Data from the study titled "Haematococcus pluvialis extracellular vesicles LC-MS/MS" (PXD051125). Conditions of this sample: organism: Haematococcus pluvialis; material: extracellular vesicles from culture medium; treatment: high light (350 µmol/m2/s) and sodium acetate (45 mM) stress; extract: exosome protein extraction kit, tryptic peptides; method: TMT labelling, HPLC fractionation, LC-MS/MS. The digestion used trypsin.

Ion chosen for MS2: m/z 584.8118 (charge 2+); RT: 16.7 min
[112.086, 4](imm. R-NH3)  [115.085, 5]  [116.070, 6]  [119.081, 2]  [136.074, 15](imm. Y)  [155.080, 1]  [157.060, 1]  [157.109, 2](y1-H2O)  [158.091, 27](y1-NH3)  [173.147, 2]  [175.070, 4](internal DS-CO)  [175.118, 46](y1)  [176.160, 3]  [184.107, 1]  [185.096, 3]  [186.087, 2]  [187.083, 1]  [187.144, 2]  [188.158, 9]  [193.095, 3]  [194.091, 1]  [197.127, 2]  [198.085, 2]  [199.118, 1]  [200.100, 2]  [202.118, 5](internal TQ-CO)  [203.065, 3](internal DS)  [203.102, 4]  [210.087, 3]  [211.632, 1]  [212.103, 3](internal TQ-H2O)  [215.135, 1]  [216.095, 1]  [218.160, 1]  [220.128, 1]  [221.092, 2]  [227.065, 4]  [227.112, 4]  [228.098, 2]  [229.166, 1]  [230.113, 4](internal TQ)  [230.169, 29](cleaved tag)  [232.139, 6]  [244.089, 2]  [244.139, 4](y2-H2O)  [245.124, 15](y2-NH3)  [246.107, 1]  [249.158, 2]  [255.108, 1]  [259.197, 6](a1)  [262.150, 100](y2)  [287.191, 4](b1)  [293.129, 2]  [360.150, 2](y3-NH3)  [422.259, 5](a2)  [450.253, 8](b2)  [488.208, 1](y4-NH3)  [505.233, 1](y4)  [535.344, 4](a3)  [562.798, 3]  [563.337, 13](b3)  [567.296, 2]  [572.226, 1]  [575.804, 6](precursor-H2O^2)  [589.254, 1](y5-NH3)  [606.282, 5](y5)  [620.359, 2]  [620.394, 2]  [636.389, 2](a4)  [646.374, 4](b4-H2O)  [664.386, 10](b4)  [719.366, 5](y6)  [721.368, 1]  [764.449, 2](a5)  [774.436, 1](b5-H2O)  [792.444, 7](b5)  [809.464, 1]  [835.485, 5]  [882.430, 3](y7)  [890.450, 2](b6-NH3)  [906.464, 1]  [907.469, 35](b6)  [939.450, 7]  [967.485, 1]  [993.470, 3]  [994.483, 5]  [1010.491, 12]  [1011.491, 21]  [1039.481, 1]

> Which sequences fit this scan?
{"[+229.1629]-GYLTQDSR": "firm"}

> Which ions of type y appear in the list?
y1, y2, y4, y5, y6 and y7.